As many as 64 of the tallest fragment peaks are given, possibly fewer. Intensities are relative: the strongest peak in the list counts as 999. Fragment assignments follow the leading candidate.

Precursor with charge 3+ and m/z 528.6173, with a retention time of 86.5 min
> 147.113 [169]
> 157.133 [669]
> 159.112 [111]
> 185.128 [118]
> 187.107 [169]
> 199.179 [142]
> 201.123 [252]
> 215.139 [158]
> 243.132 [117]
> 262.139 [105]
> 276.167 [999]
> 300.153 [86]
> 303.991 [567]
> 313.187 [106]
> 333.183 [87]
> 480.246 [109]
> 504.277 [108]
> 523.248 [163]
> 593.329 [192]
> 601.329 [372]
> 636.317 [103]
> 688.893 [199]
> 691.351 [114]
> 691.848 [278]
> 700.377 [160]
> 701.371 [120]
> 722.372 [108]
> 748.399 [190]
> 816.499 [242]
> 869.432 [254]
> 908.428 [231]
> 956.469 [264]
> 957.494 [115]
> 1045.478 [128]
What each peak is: 276.167 -> y2; 504.277 -> y4; 601.329 -> y5; 748.399 -> y6; 908.428 -> y7; 1045.478 -> y8; 523.248 -> y8^2+; 185.128 -> b2; 313.187 -> b3; 691.351 -> y11-18^2+; 691.848 -> y11-17^2+; 157.133 -> a2
Proposed sequence: ALQLLHC[+57.0215]FPLDTR, probability 99%
Modified residues: carbamidomethylation on C7
Molecular formula: C71H114N20O19S
Explained intensity: 48%
Bond coverage: 8 of 12
Taxon: Bos taurus
Observed mass: 1582.830 Da

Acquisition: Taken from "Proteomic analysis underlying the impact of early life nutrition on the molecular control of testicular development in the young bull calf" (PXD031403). Organism(s): Bos taurus. Recorded for this sample: material: testes parenchyma. Enzymatic digestion was performed using trypsin. Acquisition details: instrument Q Exactive, fragmentation HCD.